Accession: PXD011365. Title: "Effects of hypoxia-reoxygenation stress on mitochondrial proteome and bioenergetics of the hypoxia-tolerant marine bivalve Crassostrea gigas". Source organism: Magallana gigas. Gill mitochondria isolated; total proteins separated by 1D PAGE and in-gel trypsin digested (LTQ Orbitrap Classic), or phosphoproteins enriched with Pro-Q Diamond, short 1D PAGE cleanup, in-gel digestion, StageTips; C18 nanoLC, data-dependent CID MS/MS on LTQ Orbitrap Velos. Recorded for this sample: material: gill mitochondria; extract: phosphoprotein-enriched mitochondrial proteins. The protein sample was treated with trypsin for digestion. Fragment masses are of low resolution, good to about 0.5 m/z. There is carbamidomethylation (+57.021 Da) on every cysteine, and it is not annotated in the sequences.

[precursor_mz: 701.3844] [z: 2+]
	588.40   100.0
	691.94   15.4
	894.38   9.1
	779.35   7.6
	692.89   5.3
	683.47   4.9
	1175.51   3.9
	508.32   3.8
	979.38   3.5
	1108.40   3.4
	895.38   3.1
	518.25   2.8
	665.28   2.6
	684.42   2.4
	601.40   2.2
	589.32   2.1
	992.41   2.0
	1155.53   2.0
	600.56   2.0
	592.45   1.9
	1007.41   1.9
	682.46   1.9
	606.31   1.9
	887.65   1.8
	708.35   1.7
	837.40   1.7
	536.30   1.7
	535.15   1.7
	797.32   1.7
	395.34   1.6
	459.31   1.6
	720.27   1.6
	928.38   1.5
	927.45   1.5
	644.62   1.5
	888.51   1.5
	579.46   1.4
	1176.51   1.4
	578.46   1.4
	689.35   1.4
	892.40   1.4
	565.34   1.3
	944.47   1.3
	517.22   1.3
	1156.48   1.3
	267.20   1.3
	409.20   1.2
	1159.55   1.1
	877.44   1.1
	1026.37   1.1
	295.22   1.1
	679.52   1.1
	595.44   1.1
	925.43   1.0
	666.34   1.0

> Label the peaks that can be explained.
588.40 y11 2+ | 691.94 p-H2O 2+ | 894.38 y8 | 1175.51 y11 | 508.32 b5 | 895.38 y8 isotope | 1176.51 y11 isotope

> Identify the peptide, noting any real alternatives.
ILPAIGEPFTDTK
Confidence: secure, 99%

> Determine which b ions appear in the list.
b5.

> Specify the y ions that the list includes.
y8 and y11.

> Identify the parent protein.
Coiled-coil domain-containing protein 81 (A0A8W8J2Z2), residues 350 to 362 (other genes whose proteins hold it: 1).